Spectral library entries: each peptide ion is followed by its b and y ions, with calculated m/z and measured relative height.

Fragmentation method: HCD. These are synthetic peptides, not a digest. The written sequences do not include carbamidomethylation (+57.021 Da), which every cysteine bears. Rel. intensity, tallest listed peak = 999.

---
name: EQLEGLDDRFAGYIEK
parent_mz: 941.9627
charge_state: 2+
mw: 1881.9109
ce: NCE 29
ions:
  1736.813: 340  # b(15)
  1625.817: 370  # y(14)
  1607.770: 779  # b(14)
  1512.733: 500  # y(13)
  1494.686: 849  # b(13)
  1383.690: 799  # y(12)
  1331.623: 100  # b(12)
  1326.669: 120  # y(11)
  1274.601: 170  # b(11)
  1213.585: 390  # y(10)
  1098.558: 539  # y(9)
  983.531: 410  # y(8)
  877.441: 450  # y(15)^2+
  827.430: 100  # y(7)
  813.412: 579  # y(14)^2+
  756.870: 290  # y(13)^2+
  747.847: 280  # b(13)^2+
  692.349: 549  # y(12)^2+
  609.324: 400  # y(5)
  549.783: 90  # y(9)^2+
  389.239: 500  # y(3)
  371.193: 130  # b(3)
  276.155: 999  # y(2)
  258.108: 939  # b(2)
  147.113: 500  # y(1)

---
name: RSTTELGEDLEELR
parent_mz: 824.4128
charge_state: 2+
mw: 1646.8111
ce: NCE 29
ions:
  1491.717: 100  # y(13)
  1473.707: 210  # b(13)
  1360.623: 659  # b(12)
  1231.580: 280  # b(11)
  1073.547: 200  # y(9)
  989.453: 999  # b(9)
  960.463: 110  # y(8)
  874.427: 100  # b(8)
  774.399: 110  # y(6)
  688.362: 90  # b(6)
  659.372: 839  # y(5)
  575.278: 100  # b(5)
  417.246: 200  # y(3)
  288.203: 879  # y(2)
  175.119: 370  # y(1)

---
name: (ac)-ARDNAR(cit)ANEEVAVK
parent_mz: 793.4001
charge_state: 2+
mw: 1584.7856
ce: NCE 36
ions:
  1340.619: 200  # b(12)
  1269.582: 340  # b(11)
  1170.513: 609  # b(10)
  1041.471: 190  # b(9)
  912.428: 240  # b(8)
  859.452: 500  # y(8)
  798.385: 330  # b(7)
  727.348: 360  # b(6)
  570.263: 300  # b(5)
  521.239: 370  # b(9)^2+
  499.226: 120  # b(4)
  416.287: 330  # y(4)
  385.183: 90  # b(3)
  317.218: 759  # y(3)
  270.156: 70  # b(2)
  246.181: 509  # y(2)
  147.113: 999  # y(1)

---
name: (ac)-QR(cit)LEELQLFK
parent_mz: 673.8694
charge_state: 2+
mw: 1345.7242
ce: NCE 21
ions:
  1200.626: 90  # b(9)
  1176.662: 340  # y(9)
  1053.557: 250  # b(8)
  1019.577: 879  # y(8)
  906.493: 999  # y(7)
  812.415: 70  # b(6)
  777.451: 460  # y(6)
  699.331: 110  # b(5)
  648.408: 200  # y(5)
  588.835: 939  # y(9)^2+
  570.288: 90  # b(4)
  535.324: 320  # y(4)
  441.246: 360  # b(3)
  407.265: 490  # y(3)
  328.162: 549  # b(2)
  294.181: 370  # y(2)
  147.113: 430  # y(1)

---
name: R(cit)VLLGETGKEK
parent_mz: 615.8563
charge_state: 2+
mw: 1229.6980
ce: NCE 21
ions:
  1073.620: 50  # y(10)
  974.552: 999  # y(9)
  861.468: 609  # y(8)
  748.384: 899  # y(7)
  691.362: 70  # y(6)
  562.320: 120  # y(5)
  537.314: 669  # y(10)^2+
  487.779: 210  # y(9)^2+
  483.329: 300  # b(4)
  461.272: 40  # y(4)
  431.237: 40  # y(8)^2+
  370.245: 480  # b(3)
  276.155: 60  # y(2)
  257.161: 749  # b(2)
  147.113: 40  # y(1)

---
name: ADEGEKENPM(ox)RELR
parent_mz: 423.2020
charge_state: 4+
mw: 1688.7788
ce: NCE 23
ions:
  687.843: 70  # y(11)^2+
  659.333: 20  # y(10)^2+
  594.811: 50  # y(9)^2+
  540.255: 999  # y(13)^3+
  530.764: 60  # y(8)^2+
  501.912: 759  # y(12)^3+
  466.243: 50  # y(7)^2+
  458.898: 460  # y(11)^3+
  439.891: 20  # y(10)^3+
  409.221: 70  # y(6)^2+
  396.877: 40  # y(9)^3+
  316.114: 10  # b(3)
  288.203: 60  # y(2)
  273.150: 30  # y(6)^3+
  187.071: 210  # b(2)
  175.119: 20  # y(1)

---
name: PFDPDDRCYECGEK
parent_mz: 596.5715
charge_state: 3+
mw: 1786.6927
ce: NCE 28
ions:
  845.827: 559  # y(13)^2+
  821.301: 10  # b(13)^2+
  772.293: 529  # y(12)^2+
  714.780: 999  # y(11)^2+
  666.253: 20  # y(10)^2+
  608.740: 380  # y(9)^2+
  572.235: 50  # b(5)
  551.226: 30  # y(8)^2+
  493.208: 40  # y(4)
  360.155: 150  # b(3)
  333.177: 10  # y(3)
  245.128: 80  # b(2)
  147.113: 60  # y(1)

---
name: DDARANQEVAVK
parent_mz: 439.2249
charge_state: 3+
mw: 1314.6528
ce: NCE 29
ions:
  771.338: 230  # b(7)
  643.279: 300  # b(6)
  600.820: 310  # y(11)^2+
  545.329: 390  # y(5)
  543.307: 999  # y(10)^2+
  529.237: 110  # b(5)
  507.788: 220  # y(9)^2+
  458.199: 120  # b(4)
  416.287: 689  # y(4)
  322.143: 100  # b(6)^2+
  317.218: 799  # y(3)
  246.181: 440  # y(2)
  231.061: 500  # b(2)
  229.603: 60  # b(4)^2+
  147.113: 899  # y(1)

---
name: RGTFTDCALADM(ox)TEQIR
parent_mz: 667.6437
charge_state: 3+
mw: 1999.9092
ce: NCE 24
ions:
  1208.536: 50  # b(11)
  1163.573: 20  # y(10)
  1093.510: 210  # b(10)
  1092.535: 130  # y(9)
  1022.472: 310  # b(9)
  979.451: 649  # y(8)
  913.906: 50  # b(16)^2+
  909.388: 999  # b(8)
  908.414: 539  # y(7)
  857.364: 50  # b(15)^2+
  838.351: 110  # b(7)
  793.387: 160  # y(6)
  728.813: 30  # b(13)^2+
  719.819: 30  # y(12)^2+
  678.321: 110  # b(6)
  662.305: 80  # y(11)^2+
  646.352: 250  # y(5)
  604.772: 80  # b(11)^2+
  582.290: 20  # y(10)^2+
  563.294: 30  # b(5)
  547.258: 170  # b(10)^2+
  546.771: 160  # y(9)^2+
  545.304: 160  # y(4)
  511.740: 320  # b(9)^2+
  490.229: 200  # y(8)^2+
  462.246: 20  # b(4)
  455.198: 300  # b(8)^2+
  454.711: 130  # y(7)^2+
  419.679: 80  # b(7)^2+
  416.262: 110  # y(3)
  397.197: 60  # y(6)^2+
  339.664: 20  # b(6)^2+
  288.203: 100  # y(2)
  175.119: 160  # y(1)

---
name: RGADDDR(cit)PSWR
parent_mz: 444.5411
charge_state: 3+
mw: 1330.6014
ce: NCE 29
ions:
  787.333: 20  # b(7)
  630.248: 549  # b(6)
  545.283: 999  # y(4)
  515.221: 170  # b(5)
  448.230: 210  # y(3)
  400.194: 110  # b(4)
  361.198: 50  # y(2)
  285.167: 40  # b(3)
  273.145: 390  # y(4)^2+
  175.119: 50  # y(1)

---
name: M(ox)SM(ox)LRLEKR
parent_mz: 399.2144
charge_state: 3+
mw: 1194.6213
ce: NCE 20
ions:
  545.341: 30  # y(4)
  524.800: 999  # y(8)^2+
  511.262: 30  # b(8)^2+
  481.284: 390  # y(7)^2+
  447.215: 30  # b(7)^2+
  432.257: 30  # y(3)
  407.767: 210  # y(6)^2+
  382.110: 30  # b(3)
  351.224: 90  # y(5)^2+
  326.151: 40  # b(5)^2+
  303.214: 130  # y(2)
  235.075: 60  # b(2)
  175.119: 100  # y(1)